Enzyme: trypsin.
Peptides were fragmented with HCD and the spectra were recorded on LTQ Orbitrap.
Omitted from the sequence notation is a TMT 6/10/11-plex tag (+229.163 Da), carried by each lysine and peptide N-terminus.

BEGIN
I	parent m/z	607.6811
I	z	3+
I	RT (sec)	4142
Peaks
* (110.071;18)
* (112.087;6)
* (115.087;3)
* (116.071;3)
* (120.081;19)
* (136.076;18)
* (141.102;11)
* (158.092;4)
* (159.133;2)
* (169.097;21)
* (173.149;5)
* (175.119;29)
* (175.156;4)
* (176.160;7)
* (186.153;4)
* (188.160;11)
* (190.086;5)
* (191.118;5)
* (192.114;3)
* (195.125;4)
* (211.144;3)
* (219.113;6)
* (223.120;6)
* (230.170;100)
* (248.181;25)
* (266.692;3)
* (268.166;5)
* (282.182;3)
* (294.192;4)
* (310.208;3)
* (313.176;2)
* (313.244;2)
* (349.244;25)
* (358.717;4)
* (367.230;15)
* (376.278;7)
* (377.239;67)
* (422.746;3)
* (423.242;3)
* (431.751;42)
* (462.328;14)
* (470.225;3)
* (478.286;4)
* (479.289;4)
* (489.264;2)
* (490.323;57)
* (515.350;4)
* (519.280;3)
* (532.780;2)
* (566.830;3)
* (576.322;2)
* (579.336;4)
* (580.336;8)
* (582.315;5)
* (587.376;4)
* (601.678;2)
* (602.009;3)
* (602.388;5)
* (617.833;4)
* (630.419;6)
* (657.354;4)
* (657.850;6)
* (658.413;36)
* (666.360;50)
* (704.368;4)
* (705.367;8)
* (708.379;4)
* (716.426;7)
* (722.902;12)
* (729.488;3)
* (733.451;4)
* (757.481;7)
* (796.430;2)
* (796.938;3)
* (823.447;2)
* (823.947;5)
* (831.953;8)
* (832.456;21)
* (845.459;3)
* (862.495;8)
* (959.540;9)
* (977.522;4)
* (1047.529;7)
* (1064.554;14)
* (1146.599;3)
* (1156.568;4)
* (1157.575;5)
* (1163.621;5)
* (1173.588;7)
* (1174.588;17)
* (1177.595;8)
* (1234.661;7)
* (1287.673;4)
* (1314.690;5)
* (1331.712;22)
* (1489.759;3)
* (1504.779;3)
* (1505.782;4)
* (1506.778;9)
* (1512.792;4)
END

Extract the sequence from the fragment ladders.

The uncharged mass of the precursor at m/z 607.6811 (3+) is 1820.021 Da.

y series from the C-terminal end, starting value H2O + H+ (19.018):
y1 175.119: +156.101 = R
y ion 733.451: +558.332 = an open gap
y ion 862.495: +129.044 = E
y ion 977.522: +115.027 = D
y ion 1064.554: +87.032 = S
y ion 1163.621: +99.067 = V
y ion 1234.661: +71.040 = A
y ion 1331.712: +97.051 = P
Subtract the last y ion from the whole peptide (MH+): 489.32 = a gap that could be F + L/I, after taking off the terminal +229.16

b ladder, read from the N-terminal end, beginning with a proton (1.007):
b1 377.239: +376.232 = F with the terminal +229.16
b2 490.323: +113.084 = L/I
b3 587.376: +97.053 = P
b4 658.413: +71.037 = A
b5 757.481: +99.068 = V
b7 959.540: +202.059 = a gap that could be A + M, or C + V, or D + S

These steps get as far as FLPAVSDE<gap 558.332>R, leaving the gaps open. Each L may be isoleucine.

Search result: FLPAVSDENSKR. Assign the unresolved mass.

Gap 558.332 -> NSK(+229.16) (558.333)
The whole peptide comes to 1820.020 Da, against 1820.021 measured.

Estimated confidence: 99%
Interpreted peaks: 112.087 = Imm-R-NH3 | 120.081 = Imm-F | 141.102 = internal PA-CO | 158.092 = y1-NH3 | 169.097 = internal PA | 175.119 = y1 | 211.144 = internal LP | 230.170 = intact tag | 266.692 = y2^2+ | 268.166 = internal PAV | 282.182 = internal LPA | 310.208 = y3^2+ | 349.244 = a1 | 358.717 = y4-NH3^2+ | 367.230 = y4^2+ | 377.239 = b1 | 422.746 = y5-H2O^2+ | 423.242 = y5-NH3^2+ | 431.751 = y5^2+ | 462.328 = a2 | 470.225 = internal PAVSD | 489.264 = y6^2+ | 490.323 = b2 | 515.350 = y2-NH3 | 532.780 = y7^2+ | 582.315 = y8^2+ | 587.376 = b3 | 601.678 = parent-H2O^3+ | 602.009 = parent-NH3^3+ | 602.388 = y3-NH3 | 617.833 = y9^2+ | 630.419 = a4 | 657.354 = y10-H2O^2+ | 657.850 = y10-NH3^2+ | 658.413 = b4 | 666.360 = y10^2+ | 716.426 = y4-NH3 | 722.902 = y11^2+ | 729.488 = a5 | 733.451 = y4 | 757.481 = b5 | 862.495 = y5 | 959.540 = b7 | 977.522 = y6 | 1047.529 = y7-NH3 | 1064.554 = y7 | 1146.599 = y8-NH3 | 1163.621 = y8 | 1234.661 = y9 | 1314.690 = y10-NH3 | 1331.712 = y10